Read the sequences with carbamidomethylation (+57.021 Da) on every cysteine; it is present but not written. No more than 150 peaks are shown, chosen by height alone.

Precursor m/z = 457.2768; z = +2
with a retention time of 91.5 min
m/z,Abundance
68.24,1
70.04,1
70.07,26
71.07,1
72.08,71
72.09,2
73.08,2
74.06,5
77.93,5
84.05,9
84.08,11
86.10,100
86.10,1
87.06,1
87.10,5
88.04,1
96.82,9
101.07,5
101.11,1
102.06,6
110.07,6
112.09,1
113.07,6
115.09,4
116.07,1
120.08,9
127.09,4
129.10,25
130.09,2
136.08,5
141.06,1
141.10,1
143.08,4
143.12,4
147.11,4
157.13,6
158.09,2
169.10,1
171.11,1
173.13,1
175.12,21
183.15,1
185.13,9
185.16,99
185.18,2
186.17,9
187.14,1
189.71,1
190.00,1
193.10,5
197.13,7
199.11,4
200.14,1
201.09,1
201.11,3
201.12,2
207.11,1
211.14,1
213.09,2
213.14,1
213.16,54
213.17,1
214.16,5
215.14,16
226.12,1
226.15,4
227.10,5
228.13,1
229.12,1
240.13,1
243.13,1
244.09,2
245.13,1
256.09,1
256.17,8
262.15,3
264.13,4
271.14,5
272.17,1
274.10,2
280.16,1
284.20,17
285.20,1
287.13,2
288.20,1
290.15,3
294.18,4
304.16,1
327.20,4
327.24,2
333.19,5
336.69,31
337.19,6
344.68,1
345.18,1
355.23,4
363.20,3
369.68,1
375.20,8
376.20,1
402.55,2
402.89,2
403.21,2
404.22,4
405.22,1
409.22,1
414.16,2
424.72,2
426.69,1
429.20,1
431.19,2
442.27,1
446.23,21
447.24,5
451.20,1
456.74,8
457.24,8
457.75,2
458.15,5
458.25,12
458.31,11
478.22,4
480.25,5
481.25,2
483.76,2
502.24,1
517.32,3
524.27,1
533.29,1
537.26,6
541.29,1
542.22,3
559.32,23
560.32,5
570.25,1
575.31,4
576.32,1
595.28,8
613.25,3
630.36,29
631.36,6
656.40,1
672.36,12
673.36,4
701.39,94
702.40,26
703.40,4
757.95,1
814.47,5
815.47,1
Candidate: VLAALAAER
How sure: high
Matched intensity: 60%
Bonds covered: 7 of 8
Measured neutral mass: 912.539 Da
Peak labels: 72.08 is immonium V, 73.08 is immonium V iso1, 84.05 is immonium E-H2O, 86.10 is immonium L/I, 87.10 is immonium L/I iso1, 102.06 is immonium E, 112.09 is immonium R-NH3, 115.09 is internal-AA-CO, 143.08 is internal-AA, 157.13 is internal-LA-CO, 158.09 is y1-NH3, 175.12 is y1, 185.13 is internal-LA, 185.16 is a2, 186.17 is a2 iso1, 201.09 is internal-AE, 213.16 is b2, 214.16 is b2 iso1, 256.17 is internal-LAA, 280.16 is y5++, 284.20 is b3, 285.20 is b3 iso1, 287.13 is y2-NH3, 304.16 is y2, 327.20 is internal-AALA, 327.24 is a4, 355.23 is b4, 375.20 is y3, 376.20 is y3 iso1, 429.20 is y4-NH3, 559.32 is y5, 560.32 is y5 iso1, 630.36 is y6, 631.36 is y6 iso1, 701.39 is y7, 702.40 is y7 iso1, 703.40 is y7 iso2, 814.47 is y8

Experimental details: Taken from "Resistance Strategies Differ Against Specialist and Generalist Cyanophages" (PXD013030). Sample conditions: organism: Synechococcus; treatment: uninfected. The proteins underwent trypsin digestion. MS/MS on Q Exactive, fragmentation by HCD.